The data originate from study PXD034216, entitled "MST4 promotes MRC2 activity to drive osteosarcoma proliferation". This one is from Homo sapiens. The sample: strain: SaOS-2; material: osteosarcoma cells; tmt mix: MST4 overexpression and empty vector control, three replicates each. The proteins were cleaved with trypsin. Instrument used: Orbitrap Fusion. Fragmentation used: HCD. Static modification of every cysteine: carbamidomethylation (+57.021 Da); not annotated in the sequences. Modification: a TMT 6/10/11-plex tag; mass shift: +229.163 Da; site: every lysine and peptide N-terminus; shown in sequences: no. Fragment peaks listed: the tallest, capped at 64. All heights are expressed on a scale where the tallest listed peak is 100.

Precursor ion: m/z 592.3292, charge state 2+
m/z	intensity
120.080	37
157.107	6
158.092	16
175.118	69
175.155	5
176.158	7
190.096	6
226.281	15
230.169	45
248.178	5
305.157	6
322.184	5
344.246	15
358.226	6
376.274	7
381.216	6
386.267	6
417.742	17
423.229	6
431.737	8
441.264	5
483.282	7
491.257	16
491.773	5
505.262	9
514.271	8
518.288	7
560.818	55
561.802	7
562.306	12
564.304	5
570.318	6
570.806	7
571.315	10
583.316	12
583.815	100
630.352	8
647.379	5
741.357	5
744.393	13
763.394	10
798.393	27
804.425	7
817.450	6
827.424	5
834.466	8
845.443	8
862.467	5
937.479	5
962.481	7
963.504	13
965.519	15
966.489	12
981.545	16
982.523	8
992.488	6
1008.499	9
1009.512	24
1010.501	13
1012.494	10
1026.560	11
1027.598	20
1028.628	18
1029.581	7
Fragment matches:
- Imm-F, 120.080
- y1-H2O, 157.107
- y1-NH3, 158.092
- y1, 175.118
- cleaved tag, 230.169
- y2-NH3, 305.157
- y2, 322.184
- b5²⁺, 381.216
- b1, 386.267
- y3, 423.229
- b6²⁺, 431.737
- b3-NH3, 483.282
- b7²⁺, 505.262
- parent-H2O²⁺, 583.316
- parent-NH3²⁺, 583.815
- b4-NH3, 630.352
- b4, 647.379
- y6, 741.357
- b5-NH3, 744.393
- y7, 798.393
- a6, 834.466
- b6-NH3, 845.443
- b6, 862.467
Likeliest peptide: RGGFNTFR [confident, 99%]
Elemental formula: C50[13C]4H83N16[15N]O13; Theoretical neutral mass: 1182.6461 Da; Precursor mass error: -1.9 ppm; Cleavages seen: 6 of 7; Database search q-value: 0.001; Organism: Homo sapiens; Neutral mass: 1182.644 Da; Order taken from the database: G3-F4